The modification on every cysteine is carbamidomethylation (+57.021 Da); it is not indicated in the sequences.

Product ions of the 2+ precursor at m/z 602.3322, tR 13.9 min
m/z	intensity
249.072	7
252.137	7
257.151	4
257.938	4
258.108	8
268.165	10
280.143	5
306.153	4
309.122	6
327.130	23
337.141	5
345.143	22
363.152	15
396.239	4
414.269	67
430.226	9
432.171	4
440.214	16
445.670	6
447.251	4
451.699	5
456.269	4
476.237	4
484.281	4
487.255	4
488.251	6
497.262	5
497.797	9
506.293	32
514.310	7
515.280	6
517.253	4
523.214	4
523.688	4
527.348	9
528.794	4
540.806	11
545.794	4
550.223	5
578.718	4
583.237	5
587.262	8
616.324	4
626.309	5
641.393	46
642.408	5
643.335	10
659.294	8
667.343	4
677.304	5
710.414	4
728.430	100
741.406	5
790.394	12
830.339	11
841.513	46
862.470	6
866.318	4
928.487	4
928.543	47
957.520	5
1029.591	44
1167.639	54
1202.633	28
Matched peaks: [(728.43, "y7"), (414.27, "y4"), (928.54, "y9"), (841.51, "y8"), (641.39, "y6"), (1029.59, "y10"), (506.29, "y10-H2O(2+)"), (345.14, "b4-H2O"), (363.15, "b4"), (790.39, "b8"), (268.17, "int PAV"), (527.35, "y5"), (659.29, "b7-H2O"), (258.11, "b3-H2O"), (677.30, "b7"), (456.27, "y9-NH3(2+)"), (710.41, "y7-H2O"), (476.24, "b5")]
Peptide: SSTSLSNLPAVK
Chance of being right: 99%
Mods: none; Molecular formula: C51H90N14O19; Monoisotopic mass: 1202.6507 Da; Matched intensity: 58%; Cleavages seen: 7 of 11; Source protein: ATP-dependent bile acid permease (YBT1, P32386); Precursor neutral mass: 1202.650 Da; Residues the ladder does not order: P9-K12

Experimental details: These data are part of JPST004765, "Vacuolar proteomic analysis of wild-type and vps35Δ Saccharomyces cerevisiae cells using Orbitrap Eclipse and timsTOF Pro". The origin of the sample is Saccharomyces cerevisiae. Sample details: strain: BY4741; material: isolated vacuoles; genotype: wild type; time: stationary phase. The protease used was trypsin.